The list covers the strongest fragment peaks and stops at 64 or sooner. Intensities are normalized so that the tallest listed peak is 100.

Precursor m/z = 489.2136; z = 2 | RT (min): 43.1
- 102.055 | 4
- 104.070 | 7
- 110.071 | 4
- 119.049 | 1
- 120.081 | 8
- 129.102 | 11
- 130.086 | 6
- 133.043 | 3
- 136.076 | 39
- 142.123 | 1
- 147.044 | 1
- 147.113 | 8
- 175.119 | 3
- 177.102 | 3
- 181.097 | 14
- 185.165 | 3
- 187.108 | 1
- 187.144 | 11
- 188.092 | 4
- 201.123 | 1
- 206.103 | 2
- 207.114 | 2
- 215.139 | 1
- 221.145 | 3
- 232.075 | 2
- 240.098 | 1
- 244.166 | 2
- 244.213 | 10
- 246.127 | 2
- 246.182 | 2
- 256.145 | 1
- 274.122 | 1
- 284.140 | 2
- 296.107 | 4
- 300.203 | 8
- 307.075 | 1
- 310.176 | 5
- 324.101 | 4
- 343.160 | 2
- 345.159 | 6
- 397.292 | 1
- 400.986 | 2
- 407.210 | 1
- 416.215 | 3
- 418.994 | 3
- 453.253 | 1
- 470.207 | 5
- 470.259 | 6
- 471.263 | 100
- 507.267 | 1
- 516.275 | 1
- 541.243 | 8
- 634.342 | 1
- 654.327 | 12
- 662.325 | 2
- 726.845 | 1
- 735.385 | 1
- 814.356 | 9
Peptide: YC(+57.02)LAC(+57.02)YK
Reliability: 0.99
Mods: carbamidomethylation on C2 and carbamidomethylation on C5; Molecular formula: C43H64N10O12S2; Monoisotopic mass: 976.4147 Da; Bonds covered: 6 of 6; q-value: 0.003; Source protein: LIM zinc finger domain containing protein (EHI_001070, C4M1I7); Residues: 202-208; Neutral mass: 976.413 Da; Order taken from the database: none
Ion assignments: 129.102 is y1-H2O+; 130.086 is y1-NH3+; 133.043 is C(cam) immonium; 136.076 is Y immonium; 147.113 is y1+; 296.107 is a2+; 310.176 is y2+; 324.101 is b2+; 345.159 is internal-C(+57.02)LA; 470.207 is y3+; 541.243 is y4+; 654.327 is y5+; 814.356 is y6+

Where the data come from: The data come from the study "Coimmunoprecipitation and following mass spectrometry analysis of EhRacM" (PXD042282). The sample originates from Entamoeba histolytica HM-1:IMSS. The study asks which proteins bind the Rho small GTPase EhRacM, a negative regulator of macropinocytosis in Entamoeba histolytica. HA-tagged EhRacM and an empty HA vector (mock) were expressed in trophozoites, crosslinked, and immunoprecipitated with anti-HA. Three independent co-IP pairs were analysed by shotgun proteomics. Conditions of this sample: strain: HM-1:IMSS; material: trophozoites; genotype: HA-EhRacM overexpression; treatment: DSP crosslinking; medium: BIS medium; extract: anti-HA co-immunoprecipitation eluate. Protein digestion was performed with trypsin. The data come from Orbitrap Fusion Lumos.